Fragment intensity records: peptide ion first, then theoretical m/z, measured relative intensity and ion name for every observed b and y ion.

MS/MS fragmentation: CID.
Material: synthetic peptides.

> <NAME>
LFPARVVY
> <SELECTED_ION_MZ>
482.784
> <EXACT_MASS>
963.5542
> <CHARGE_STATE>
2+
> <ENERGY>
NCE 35
	182.081 | 50 "y_1"
	261.160 | 230 "b_2"
	352.708 | 999 "y_6++"
	392.247 | 40 "b_7++"
	426.242 | 10 "y_7++"
	704.409 | 589 "y_6"
	783.488 | 70 "b_7"
//

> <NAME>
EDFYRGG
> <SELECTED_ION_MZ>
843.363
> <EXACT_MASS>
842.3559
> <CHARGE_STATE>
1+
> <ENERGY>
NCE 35
	392.145 | 20 "b_3"
	452.225 | 10 "y_4"
	599.294 | 999 "y_5"
	711.310 | 130 "b_5"
	714.321 | 130 "y_6"
	768.331 | 20 "b_6"
//

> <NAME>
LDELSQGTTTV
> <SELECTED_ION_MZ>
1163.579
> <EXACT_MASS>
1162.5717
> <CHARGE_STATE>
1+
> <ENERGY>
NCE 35
	358.161 | 55 "b_3"
	471.245 | 185 "b_4"
	478.251 | 74 "y_5"
	558.277 | 74 "b_5"
	606.309 | 555 "y_6"
	686.336 | 592 "b_6"
	693.341 | 592 "y_7"
	743.357 | 240 "b_7"
	806.425 | 92 "y_8"
	844.405 | 629 "b_8"
	935.468 | 166 "y_9"
	945.452 | 721 "b_9"
	1046.500 | 999 "b_10"
//

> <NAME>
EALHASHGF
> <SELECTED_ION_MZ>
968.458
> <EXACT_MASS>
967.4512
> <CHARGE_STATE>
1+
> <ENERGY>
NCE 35
	360.167 | 64 "y_3"
	447.199 | 172 "y_4"
	451.230 | 140 "b_4"
	518.236 | 333 "y_5"
	522.267 | 623 "b_5"
	609.299 | 591 "b_6"
	655.295 | 559 "y_6"
	746.358 | 999 "b_7"
	768.379 | 354 "y_7"
	803.379 | 838 "b_8"
	839.416 | 236 "y_8"
//

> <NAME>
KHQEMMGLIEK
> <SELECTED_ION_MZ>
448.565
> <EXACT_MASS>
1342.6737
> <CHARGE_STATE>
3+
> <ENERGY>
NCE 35
	147.113 | 30 "y_1"
	251.665 | 20 "y_4++"
	262.135 | 50 "b_4++"
	266.161 | 50 "b_2"
	276.155 | 50 "y_2"
	280.176 | 30 "y_5++"
	327.655 | 220 "b_5++"
	345.696 | 120 "y_6++"
	389.239 | 230 "y_3"
	393.175 | 270 "b_6++"
	394.220 | 50 "b_3"
	411.217 | 80 "y_7++"
	421.686 | 40 "b_7++"
	478.228 | 130 "b_8++"
	502.324 | 100 "y_4"
	523.262 | 60 "b_4"
	534.770 | 90 "b_9++"
	539.767 | 50 "y_9++"
	559.345 | 999 "y_5"
	599.291 | 130 "b_10++"
	608.297 | 40 "y_10++"
	654.303 | 120 "b_5"
	690.385 | 480 "y_6"
	785.343 | 30 "b_6"
	821.426 | 60 "y_7"
	842.365 | 20 "b_7"
	955.449 | 20 "b_8"
//

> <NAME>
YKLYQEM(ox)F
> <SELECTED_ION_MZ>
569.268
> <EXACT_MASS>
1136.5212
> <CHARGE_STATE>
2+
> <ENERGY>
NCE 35
	166.086 | 100 "y_1"
	284.660 | 10 "b_4++"
	292.166 | 490 "b_2"
	313.122 | 220 "y_2"
	405.250 | 320 "b_3"
	413.211 | 150 "b_6++"
	442.164 | 270 "y_3"
	486.728 | 999 "b_7++"
	487.736 | 250 "y_7++"
	696.372 | 320 "b_5"
	733.286 | 180 "y_5"
	825.414 | 210 "b_6"
	846.370 | 999 "y_6"
	972.450 | 340 "b_7"
	974.465 | 20 "y_7"
//

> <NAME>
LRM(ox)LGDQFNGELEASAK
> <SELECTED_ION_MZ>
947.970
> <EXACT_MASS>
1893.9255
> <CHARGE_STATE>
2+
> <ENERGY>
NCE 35
	376.219 | 375 "y_4"
	530.312 | 250 "b_4"
	618.346 | 375 "y_6"
	639.301 | 375 "b_11++"
	702.360 | 999 "b_6"
	747.388 | 250 "y_7"
	760.364 | 125 "b_13++"
	804.410 | 125 "y_8"
	830.419 | 375 "b_7"
	839.399 | 125 "b_15++"
	874.917 | 250 "b_16++"
	891.428 | 125 "y_16++"
	918.453 | 874 "y_9"
	977.487 | 125 "b_8"
	1091.530 | 125 "b_9"
	1193.580 | 999 "y_11"
	1277.594 | 250 "b_11"
	1519.721 | 250 "b_13"
//

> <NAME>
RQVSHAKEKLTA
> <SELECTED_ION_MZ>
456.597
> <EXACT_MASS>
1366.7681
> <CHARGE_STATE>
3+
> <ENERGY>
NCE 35
	191.103 | 222 "y_2"
	304.667 | 777 "b_5++"
	340.185 | 296 "b_6++"
	345.213 | 111 "y_6++"
	380.732 | 296 "y_7++"
	384.235 | 148 "b_3"
	404.233 | 222 "b_7++"
	432.282 | 111 "y_4"
	449.261 | 111 "y_8++"
	468.754 | 74 "b_8++"
	471.267 | 259 "b_4"
	532.802 | 407 "b_9++"
	542.311 | 37 "y_10++"
	561.324 | 259 "y_5"
	589.344 | 999 "b_10++"
	608.326 | 370 "b_5"
	639.867 | 111 "b_11++"
	679.363 | 185 "b_6"
	689.419 | 333 "y_6"
	760.456 | 222 "y_7"
//

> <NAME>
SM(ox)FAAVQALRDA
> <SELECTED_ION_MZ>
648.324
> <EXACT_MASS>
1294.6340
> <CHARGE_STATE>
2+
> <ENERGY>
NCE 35
	205.082 | 20 "y_2"
	235.075 | 80 "b_2"
	361.183 | 440 "y_3"
	382.143 | 90 "b_3"
	453.180 | 110 "b_4"
	457.756 | 20 "y_9++"
	474.267 | 220 "y_4"
	524.217 | 140 "b_5"
	531.291 | 50 "y_10++"
	545.304 | 280 "y_5"
	546.287 | 999 "b_10++"
	603.800 | 649 "b_11++"
	604.808 | 220 "y_11++"
	623.286 | 300 "b_6"
	673.363 | 410 "y_6"
	751.344 | 110 "b_7"
	772.431 | 260 "y_7"
	822.381 | 130 "b_8"
	843.468 | 250 "y_8"
	914.505 | 140 "y_9"
	935.466 | 330 "b_9"
	1061.574 | 300 "y_10"
	1091.567 | 80 "b_10"
//

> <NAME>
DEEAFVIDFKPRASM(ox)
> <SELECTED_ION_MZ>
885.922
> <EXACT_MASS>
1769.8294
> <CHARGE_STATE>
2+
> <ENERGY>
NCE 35
	374.119 | 105 "b_3"
	426.723 | 81 "y_7++"
	445.157 | 209 "b_4"
	480.223 | 35 "y_4"
	484.237 | 23 "y_8++"
	540.779 | 58 "y_9++"
	577.276 | 941 "y_5"
	590.313 | 116 "y_10++"
	592.225 | 372 "b_5"
	597.787 | 12 "b_10++"
	646.314 | 70 "b_11++"
	663.847 | 163 "y_11++"
	691.293 | 500 "b_6"
	699.366 | 267 "y_12++"
	705.371 | 430 "y_6"
	724.364 | 58 "b_12++"
	759.883 | 46 "b_13++"
	763.887 | 221 "y_13++"
	803.399 | 174 "b_14++"
	804.377 | 302 "b_7"
	828.409 | 372 "y_14++"
	852.440 | 999 "y_7"
	919.404 | 151 "b_8"
	967.467 | 801 "y_8"
	1066.473 | 186 "b_9"
	1080.551 | 929 "y_9"
	1179.619 | 372 "y_10"
	1194.568 | 35 "b_10"
	1291.620 | 12 "b_11"
	1326.688 | 105 "y_11"
	1397.725 | 35 "y_12"
	1605.791 | 23 "b_14"
//